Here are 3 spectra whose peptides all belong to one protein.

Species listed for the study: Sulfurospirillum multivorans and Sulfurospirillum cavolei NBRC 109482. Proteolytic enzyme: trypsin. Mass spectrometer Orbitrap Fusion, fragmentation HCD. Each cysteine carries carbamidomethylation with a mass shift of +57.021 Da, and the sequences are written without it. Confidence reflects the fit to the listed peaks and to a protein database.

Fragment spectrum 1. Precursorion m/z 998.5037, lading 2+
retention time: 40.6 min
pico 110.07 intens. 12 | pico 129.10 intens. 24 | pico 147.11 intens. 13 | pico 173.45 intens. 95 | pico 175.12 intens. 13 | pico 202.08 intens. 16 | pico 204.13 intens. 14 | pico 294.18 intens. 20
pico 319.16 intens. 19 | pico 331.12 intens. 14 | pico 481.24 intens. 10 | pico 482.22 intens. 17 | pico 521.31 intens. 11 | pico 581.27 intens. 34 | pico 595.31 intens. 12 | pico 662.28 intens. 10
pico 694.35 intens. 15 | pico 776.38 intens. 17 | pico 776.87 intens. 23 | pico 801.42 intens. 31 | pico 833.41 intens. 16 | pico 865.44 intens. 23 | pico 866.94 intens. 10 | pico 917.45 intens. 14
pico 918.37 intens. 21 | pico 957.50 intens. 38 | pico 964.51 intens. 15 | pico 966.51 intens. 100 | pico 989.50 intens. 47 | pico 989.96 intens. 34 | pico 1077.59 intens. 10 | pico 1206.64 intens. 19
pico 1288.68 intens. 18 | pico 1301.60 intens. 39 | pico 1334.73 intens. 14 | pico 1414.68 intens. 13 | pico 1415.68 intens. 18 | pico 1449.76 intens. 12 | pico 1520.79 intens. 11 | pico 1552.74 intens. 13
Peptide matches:
1. EAM[Oxidation]KADKEIVSQENLFK, almost certain, 99%
Fragment ions:
- y1-H2O, 129.10
- y1, 147.11
- y2, 294.18
- y4, 521.31
- y10-NH3^2+, 595.31
- b6, 662.28
- y7, 865.44
- y8, 964.51
- prec-CH4SO^2+, 966.51
- prec-H2O^2+, 989.50
- y9, 1077.59
- y10, 1206.64
- y11, 1334.73
- y12, 1449.76
- y13, 1520.79

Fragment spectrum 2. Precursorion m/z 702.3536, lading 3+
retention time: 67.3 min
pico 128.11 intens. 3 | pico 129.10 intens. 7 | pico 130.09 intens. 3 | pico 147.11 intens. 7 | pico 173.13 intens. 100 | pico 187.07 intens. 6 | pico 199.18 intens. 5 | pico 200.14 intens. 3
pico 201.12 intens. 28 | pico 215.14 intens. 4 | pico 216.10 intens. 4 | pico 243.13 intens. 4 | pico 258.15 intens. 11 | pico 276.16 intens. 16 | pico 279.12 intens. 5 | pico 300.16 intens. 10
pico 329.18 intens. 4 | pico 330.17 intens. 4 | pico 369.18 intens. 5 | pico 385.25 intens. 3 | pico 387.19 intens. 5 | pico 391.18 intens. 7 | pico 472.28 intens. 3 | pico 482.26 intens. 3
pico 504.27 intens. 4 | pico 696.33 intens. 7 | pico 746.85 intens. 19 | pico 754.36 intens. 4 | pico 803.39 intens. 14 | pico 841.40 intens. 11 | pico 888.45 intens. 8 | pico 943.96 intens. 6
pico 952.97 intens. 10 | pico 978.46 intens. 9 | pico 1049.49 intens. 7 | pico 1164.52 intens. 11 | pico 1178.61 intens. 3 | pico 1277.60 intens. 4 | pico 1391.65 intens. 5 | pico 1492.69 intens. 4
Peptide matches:
1. SIEGLLTNLDAHSSYLDEK, almost certain, 99%
Fragment ions:
- y1-H2O, 129.10
- y1-NH3, 130.09
- y1, 147.11
- a2, 173.13
- internal EG, 187.07
- b2, 201.12
- internal LT, 215.14
- internal TN, 216.10
- internal IE, 243.13
- y2-H2O, 258.15
- y2, 276.16
- internal IEG, 300.16
- internal LTN, 329.18
- b3, 330.17
- b4-H2O, 369.18
- internal GLLT, 385.25
- b4, 387.19
- y3, 391.18
- b5-H2O, 482.26
- y4, 504.27
- y12^2+, 696.33
- y13^2+, 746.85
- y6, 754.36
- y14^2+, 803.39
- y7, 841.40
- y16^2+, 888.45
- y17-H2O^2+, 943.96
- y17^2+, 952.97
- y8, 978.46
- y9, 1049.49
- y10, 1164.52
- y11, 1277.60
- y12, 1391.65
- y13, 1492.69

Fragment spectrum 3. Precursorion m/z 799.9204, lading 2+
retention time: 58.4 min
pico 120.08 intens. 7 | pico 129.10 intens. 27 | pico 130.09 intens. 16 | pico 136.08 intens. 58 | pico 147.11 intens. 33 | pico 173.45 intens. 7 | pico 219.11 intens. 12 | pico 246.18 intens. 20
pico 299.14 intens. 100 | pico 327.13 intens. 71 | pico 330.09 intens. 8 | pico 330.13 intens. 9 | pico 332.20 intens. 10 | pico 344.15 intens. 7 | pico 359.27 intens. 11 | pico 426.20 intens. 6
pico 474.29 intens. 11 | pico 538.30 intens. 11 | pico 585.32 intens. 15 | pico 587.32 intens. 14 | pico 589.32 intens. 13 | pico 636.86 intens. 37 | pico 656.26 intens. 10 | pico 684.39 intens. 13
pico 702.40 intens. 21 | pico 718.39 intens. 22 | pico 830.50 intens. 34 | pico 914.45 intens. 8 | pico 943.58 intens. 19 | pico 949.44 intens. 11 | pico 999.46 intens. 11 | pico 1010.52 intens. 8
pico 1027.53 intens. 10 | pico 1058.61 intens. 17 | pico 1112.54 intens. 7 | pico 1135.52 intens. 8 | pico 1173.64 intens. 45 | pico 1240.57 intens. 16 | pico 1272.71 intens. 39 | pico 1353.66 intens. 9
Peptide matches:
1. YYVDDIKIDDIVK, almost certain, 99%
Fragment ions:
- y1-H2O, 129.10
- y1-NH3, 130.09
- immonium Y, 136.08
- y1, 147.11
- y2, 246.18
- a2, 299.14
- b2, 327.13
- internal VDD, 330.13
- internal DDI, 344.15
- y3, 359.27
- b3, 426.20
- y4, 474.29
- y10^2+, 587.32
- y5, 589.32
- y11^2+, 636.86
- b5, 656.26
- y6-H2O, 684.39
- y6, 702.40
- y12^2+, 718.39
- y7, 830.50
- y8, 943.58
- b8, 1010.52
- y9, 1058.61
- y10, 1173.64
- b10, 1240.57
- y11, 1272.71
- b11, 1353.66

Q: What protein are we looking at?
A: Carboxy-terminal-processing protease (prc2, A0AA86DYI4, Sulfurospirillum multivorans).

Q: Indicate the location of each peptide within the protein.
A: YYVDDIKIDDIVK (55-67), SIEGLLTNLDAHSSYLDEK (69-87), EAMKADKEIVSQENLFK (409-425).

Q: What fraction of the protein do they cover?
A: Coverage by residue: 49 of 443 (11%).